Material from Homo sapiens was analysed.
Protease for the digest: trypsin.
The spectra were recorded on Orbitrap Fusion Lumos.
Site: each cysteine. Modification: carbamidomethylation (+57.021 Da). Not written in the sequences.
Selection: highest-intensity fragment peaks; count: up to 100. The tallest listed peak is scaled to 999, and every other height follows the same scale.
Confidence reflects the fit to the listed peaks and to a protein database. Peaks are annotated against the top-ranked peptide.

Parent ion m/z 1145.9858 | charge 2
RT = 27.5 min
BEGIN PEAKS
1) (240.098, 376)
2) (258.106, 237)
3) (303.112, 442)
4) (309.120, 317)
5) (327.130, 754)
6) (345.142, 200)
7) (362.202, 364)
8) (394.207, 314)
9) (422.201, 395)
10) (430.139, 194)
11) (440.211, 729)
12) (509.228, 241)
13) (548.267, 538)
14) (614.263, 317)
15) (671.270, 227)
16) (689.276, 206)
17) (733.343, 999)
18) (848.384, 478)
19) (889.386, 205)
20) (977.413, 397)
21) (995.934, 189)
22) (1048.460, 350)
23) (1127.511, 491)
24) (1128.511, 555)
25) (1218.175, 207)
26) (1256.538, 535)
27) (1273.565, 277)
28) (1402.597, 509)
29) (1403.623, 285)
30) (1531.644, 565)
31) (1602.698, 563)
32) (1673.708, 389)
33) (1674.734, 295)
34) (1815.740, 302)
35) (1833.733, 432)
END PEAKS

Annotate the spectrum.
y3 +TNK = 362.202, y5 +GE = 548.267, y7 +GQ = 733.343, y8 +D = 848.384, y9 +E = 977.413, y10 +A = 1048.460, y12 +QP = 1273.565, y13 +E = 1402.597, y14 +E = 1531.644, y15 +A = 1602.698, y16 +A = 1673.708, y17 +C = 1833.733, b2 +EQ = 258.106, b3 +S = 345.142, b8 = 889.386, y11-H2O = 1127.511, y12-NH3 = 1256.538, y17-H2O = 1815.740, b2-H2O = 240.098, b3-H2O = 327.130, b4-H2O = 440.211, b6-H2O = 671.270, CAA internal = 303.112, y11-H2O M+1 = 1128.511

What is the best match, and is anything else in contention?
EQSICAAEEQPAEDGQGETNK 99%

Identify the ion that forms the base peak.
The peak at m/z 733.343 is the ion y7, which here means the last 7 residues (GQGETNK), charge 1+.

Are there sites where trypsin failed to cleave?
No, none.

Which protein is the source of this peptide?
Translocation protein SEC63 homolog (SEC63, Q9UGP8), residues 486 to 506.